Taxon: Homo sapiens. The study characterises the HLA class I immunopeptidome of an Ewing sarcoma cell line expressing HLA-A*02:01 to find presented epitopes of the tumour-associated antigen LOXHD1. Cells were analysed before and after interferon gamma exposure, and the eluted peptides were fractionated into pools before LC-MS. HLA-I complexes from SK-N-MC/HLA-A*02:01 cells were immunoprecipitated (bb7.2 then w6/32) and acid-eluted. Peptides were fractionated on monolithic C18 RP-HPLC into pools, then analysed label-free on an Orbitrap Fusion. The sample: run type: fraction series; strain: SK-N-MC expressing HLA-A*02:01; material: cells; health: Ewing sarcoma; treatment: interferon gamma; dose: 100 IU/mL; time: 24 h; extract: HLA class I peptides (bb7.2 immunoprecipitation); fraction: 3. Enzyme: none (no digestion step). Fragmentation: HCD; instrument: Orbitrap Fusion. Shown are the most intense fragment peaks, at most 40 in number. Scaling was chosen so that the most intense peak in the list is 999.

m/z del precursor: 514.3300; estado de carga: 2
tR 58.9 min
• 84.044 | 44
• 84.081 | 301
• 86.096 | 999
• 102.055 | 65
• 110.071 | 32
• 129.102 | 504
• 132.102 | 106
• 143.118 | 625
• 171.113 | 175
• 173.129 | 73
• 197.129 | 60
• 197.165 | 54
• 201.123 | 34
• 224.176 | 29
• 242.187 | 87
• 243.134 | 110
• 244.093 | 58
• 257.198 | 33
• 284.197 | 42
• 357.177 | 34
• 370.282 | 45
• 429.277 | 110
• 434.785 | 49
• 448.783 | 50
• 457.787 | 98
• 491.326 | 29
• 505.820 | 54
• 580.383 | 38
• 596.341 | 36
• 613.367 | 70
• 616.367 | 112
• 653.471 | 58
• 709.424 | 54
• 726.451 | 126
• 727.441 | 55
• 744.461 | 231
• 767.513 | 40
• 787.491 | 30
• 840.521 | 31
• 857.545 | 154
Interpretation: GLLKKLNEL (prob. 0.99)
Mods: none
Chemical formula: C47H86N12O13
Theoretical neutral mass: 1026.6437 Da
Error: +1.7 ppm
Source protein: Pyridoxal-dependent decarboxylase domain-containing protein 1 (PDXDC1, Q6P996)
Position in protein: 547-555
Neutral mass: 1026.645 Da
Annotated peaks: Imm-E-18 84.044, Imm-K-17 84.081, Imm-L/I 86.096, Imm-E 102.055, y1 132.102, a2 143.118, b2 171.113, int LK 242.187, y2-18 243.134, int NE 244.093, int KK 257.198, b3 284.197, y3-18 357.177, int LKK 370.282, y7(2+) 429.277, b8(2+) 448.783, precursor-17(2+) 505.820, y5 616.367, b6 653.471, y6-18 726.451, y6-17 727.441, y6 744.461, b7 767.513, y7-17 840.521, y7 857.545